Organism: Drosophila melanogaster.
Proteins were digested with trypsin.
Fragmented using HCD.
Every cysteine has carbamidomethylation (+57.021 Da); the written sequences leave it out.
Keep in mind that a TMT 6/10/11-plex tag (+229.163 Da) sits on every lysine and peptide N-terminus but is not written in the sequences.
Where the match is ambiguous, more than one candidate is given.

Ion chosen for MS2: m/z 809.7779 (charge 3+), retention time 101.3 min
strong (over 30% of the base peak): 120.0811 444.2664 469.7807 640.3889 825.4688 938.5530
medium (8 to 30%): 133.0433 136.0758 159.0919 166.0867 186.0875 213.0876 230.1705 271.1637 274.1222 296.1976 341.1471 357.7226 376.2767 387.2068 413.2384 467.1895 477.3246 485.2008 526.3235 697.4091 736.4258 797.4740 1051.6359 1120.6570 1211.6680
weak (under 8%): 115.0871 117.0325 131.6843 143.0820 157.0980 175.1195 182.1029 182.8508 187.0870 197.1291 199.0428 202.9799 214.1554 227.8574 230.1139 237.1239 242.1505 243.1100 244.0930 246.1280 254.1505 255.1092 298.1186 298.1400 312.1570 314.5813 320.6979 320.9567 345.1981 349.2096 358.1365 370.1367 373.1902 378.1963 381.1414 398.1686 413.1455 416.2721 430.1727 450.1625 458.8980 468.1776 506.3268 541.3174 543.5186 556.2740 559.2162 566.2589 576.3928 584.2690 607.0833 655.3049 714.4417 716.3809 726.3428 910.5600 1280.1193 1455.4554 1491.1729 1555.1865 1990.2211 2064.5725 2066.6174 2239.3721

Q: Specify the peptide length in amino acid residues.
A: It contains 21 residues.

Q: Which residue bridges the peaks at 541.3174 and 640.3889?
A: The spacing comes out at 99.0715. That corresponds to valine (V), residue mass 99.0684.

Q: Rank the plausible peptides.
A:
  DVPVGQLLCIIVPDQGSVAAF [almost certain, 99%]

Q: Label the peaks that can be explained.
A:
| m/z | ion |
|---|---|
| 120.0811 | immonium F |
| 133.0433 | immonium C(cam) |
| 166.0867 | y1 |
| 230.1705 | whole tag |
| 237.1239 | y2 |
| 242.1505 | int. VAA |
| 254.1505 | int. PVG |
| 296.1976 | int. VPV |
| 312.1570 | int. VPD |
| 341.1471 | int. PDQ |
| 345.1981 | b1 |
| 387.2068 | int. LLC |
| 398.1686 | int. PDQG |
| 416.2721 | a2 |
| 444.2664 | b2 |
| 485.2008 | int. PDQGS |
| 541.3174 | b3 |
| 584.2690 | int. PDQGSV |
| 640.3889 | b4 |
| 697.4091 | b5 |
| 797.4740 | a6 |
| 825.4688 | b6 |
| 910.5600 | a7 |
| 938.5530 | b7 |
| 1051.6359 | b8 |
| 1211.6680 | b9 |

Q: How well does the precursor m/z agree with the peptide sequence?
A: m/z (calc) = 809.7767; error = +1.5 ppm.

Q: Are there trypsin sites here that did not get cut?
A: No missed cleavages.

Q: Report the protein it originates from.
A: dihydrolipoyllysine-residue acetyltransferase (Dlat, Q9VM14), residues 145 to 165.

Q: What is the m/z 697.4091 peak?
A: The ion b5 accounts for m/z 697.4091: the first 5 residues (DVPVG), charge 1+.